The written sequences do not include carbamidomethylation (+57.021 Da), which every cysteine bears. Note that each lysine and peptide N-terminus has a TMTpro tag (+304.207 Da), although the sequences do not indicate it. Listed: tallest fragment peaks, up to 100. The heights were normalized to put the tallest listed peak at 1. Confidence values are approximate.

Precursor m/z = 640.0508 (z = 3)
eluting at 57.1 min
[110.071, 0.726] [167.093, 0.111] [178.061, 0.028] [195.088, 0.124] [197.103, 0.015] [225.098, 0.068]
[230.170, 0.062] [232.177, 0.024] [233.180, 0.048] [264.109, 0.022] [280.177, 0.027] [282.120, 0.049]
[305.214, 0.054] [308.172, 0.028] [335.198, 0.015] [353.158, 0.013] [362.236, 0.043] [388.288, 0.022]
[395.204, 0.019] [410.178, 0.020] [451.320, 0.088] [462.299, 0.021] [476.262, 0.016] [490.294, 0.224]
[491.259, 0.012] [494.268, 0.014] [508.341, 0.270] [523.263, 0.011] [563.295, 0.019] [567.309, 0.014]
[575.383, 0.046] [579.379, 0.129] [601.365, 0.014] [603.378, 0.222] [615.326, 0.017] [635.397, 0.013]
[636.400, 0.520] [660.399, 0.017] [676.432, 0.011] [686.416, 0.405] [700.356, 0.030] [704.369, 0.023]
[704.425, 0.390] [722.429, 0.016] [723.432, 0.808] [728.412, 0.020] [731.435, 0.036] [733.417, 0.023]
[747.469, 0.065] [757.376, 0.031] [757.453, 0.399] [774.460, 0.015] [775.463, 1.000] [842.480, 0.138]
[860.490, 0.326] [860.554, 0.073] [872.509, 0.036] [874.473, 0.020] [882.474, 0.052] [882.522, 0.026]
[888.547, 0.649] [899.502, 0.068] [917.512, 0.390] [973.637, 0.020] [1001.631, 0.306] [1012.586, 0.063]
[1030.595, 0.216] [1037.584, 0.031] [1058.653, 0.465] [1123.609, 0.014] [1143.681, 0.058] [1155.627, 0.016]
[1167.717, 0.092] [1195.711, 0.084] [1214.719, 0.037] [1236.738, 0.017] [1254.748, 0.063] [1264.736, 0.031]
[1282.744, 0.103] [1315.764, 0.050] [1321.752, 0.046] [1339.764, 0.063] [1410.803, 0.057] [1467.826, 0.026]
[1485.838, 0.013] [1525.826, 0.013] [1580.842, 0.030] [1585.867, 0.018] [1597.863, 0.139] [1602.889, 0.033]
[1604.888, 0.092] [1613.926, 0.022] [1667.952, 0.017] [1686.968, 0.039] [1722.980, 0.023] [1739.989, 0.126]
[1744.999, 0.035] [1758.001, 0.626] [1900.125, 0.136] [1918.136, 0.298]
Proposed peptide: GQITAILGHSGAGK
Reliability: 70%
Next best: GQITALLGHSGAGK (30%)
Precursor neutral mass: 1917.131 Da
Interpreted peaks, taking the likeliest candidate: b5 at 775.463, y5 at 723.432, Imm-H at 110.071, b6 at 888.547, y4 at 636.400, b8 at 1058.653, b4-H2O at 686.416, b5-H2O at 757.453, b4 at 704.425, y7 at 917.512, y6 at 860.490, b7 at 1001.631, precursor at 1918.136, y2 at 508.341, b2 at 490.294, b3 at 603.378, y8 at 1030.595, y6-H2O at 842.480, y3 at 579.379, internal GH at 195.088, internal GH-CO at 167.093, b10 at 1282.744, a9 at 1167.717, y1 at 451.320, b9 at 1195.711, a6 at 860.554, internal HS at 225.098, y7-H2O at 899.502, a5 at 747.469, a10 at 1254.748, b11 at 1339.764, y8-H2O at 1012.586, y9 at 1143.681, b12 at 1410.803, intact tag at 305.214, y11 at 1315.764, internal GHS at 282.120, b11-H2O at 1321.752, a3 at 575.383, b1 at 362.236, y10 at 1214.719, b10-H2O at 1264.736, internal LGH at 308.172, b13 at 1467.826, internal GHS-H2O at 264.109, a2 at 462.299, a7 at 973.637, internal LGHS at 395.204, internal HS-CO at 197.103, internal HSGA at 353.158, a4 at 676.432

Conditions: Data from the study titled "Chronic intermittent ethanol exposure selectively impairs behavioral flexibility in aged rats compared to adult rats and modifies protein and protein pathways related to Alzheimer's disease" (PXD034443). Organism: Rattus norvegicus. Sample conditions: material: hippocampus; time: aged (70 weeks old at start); tmt mix: ethanol gavage and water gavage rats; fraction: 5. The digestion used trypsin. Recorded on Q Exactive HF.